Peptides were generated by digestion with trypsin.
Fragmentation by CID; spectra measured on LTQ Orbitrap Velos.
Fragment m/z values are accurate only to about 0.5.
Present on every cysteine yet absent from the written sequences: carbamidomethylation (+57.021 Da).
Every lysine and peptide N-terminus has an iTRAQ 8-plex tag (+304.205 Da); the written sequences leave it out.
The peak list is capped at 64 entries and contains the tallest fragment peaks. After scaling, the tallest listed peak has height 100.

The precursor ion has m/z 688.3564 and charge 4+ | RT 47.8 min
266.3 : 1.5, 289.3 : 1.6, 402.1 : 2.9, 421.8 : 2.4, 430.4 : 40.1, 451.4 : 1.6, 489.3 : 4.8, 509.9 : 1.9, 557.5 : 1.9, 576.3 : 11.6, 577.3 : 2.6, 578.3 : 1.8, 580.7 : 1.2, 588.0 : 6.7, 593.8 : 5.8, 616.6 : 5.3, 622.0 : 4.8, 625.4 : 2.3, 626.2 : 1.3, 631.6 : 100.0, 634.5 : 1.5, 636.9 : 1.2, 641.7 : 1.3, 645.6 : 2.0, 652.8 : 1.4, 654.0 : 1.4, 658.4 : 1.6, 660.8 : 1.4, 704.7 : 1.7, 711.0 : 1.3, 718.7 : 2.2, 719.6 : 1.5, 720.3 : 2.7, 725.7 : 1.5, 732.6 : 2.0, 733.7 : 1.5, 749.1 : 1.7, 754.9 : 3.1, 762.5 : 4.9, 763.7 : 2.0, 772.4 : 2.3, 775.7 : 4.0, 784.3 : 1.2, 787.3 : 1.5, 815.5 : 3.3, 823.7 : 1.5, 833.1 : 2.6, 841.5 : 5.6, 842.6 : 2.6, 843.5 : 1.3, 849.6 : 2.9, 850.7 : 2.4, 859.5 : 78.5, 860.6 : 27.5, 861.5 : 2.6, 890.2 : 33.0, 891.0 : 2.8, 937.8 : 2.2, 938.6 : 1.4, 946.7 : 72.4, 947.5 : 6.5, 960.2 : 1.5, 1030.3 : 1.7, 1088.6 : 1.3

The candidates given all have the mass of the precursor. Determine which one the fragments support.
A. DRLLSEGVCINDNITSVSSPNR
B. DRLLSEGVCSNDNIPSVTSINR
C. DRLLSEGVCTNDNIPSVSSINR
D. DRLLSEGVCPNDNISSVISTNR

Answer: C
Matching b and y ions: 6 for A, 7 for B, 15 for C and 6 for D.

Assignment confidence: near certain, 99%
Annotation: y(8)^2+ 430.4 | y(4) 489.3 | y(5) or b(2) 576.3 | b(8)^2+ 588.0 | y(7) 762.5 | y(7) iso1 763.7 | b(11)^2+ 775.7 | b(12)^2+ 833.1 | y(8)-H2O 841.5 | y(8)-H2O iso1 842.6 | y(8) 859.5 | y(8) iso1 860.6 | b(13)^2+ 890.2 | b(14)^2+ 946.7